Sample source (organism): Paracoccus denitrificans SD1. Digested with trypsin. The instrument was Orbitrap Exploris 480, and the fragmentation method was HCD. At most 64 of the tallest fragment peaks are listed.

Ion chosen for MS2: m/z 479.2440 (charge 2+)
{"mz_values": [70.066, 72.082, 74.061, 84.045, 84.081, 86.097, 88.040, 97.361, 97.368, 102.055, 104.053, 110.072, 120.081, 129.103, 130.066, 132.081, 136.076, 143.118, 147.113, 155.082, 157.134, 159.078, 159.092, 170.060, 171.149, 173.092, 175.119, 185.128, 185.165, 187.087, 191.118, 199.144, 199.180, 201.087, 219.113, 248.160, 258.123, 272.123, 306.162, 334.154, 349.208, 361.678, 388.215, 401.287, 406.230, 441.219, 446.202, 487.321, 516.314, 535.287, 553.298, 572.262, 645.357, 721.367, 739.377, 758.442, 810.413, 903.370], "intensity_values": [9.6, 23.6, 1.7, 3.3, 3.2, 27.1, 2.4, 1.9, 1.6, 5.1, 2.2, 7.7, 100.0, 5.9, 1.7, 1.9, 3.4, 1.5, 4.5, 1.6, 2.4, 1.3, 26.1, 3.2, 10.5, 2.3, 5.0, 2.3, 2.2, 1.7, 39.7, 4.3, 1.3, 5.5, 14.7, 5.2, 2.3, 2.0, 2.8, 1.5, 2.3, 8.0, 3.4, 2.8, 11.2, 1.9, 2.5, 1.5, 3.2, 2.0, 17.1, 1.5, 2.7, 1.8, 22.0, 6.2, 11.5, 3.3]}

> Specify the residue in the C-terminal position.
K = lysine.

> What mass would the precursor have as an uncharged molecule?
Evaluating 2 × (m/z − 1.00728) gives 956.473 Da.

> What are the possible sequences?
FAWFGTTK 99%

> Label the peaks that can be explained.
74.06: imm. T, 84.08: imm. K-17, 120.08: imm. F, 129.10: y1-18, 147.11: y1, 159.08: internal-GT, 159.09: imm. W, 191.12: a2, 219.11: b2, 248.16: y2, 258.12: internal-AW, 306.16: internal-WF-28, 334.15: internal-WF, 349.21: y3, 361.68: y6-17(2+), 388.22: y4-18, 406.23: y4, 535.29: y5-18, 553.30: y5, 721.37: y6-18, 739.38: y6, 810.41: y7